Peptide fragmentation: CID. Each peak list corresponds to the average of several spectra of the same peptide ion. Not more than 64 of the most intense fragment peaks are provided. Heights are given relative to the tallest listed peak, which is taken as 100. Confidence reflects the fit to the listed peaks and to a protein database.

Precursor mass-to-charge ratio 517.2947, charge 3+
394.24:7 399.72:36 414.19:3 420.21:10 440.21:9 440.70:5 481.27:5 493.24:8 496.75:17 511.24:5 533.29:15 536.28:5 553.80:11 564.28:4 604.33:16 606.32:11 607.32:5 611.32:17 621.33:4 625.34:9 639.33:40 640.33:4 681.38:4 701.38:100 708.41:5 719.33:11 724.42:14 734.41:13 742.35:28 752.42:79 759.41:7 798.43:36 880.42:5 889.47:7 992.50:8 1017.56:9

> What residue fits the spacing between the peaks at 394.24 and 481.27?
Difference 87.03, in line with serine (S) (residue mass 87.03).

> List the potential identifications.
KPPASGTLPPALSASR [99%]

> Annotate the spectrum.
b4 at 394.24, y8 2+ at 399.72, internal-PASGT at 414.19, y4 at 420.21, b5 at 481.27, internal-PPASGT at 511.24, y5 at 533.29, y6 at 604.33, b7-H2O at 621.33, b7 at 639.33, b7 13C at 640.33, y7 at 701.38, a8 at 724.42, b8-H2O at 734.41, b8 at 752.42, y8 at 798.43, b11 at 1017.56

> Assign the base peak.
For m/z 701.38, the assignment is y7: the last 7 residues (PALSASR), charge 1+.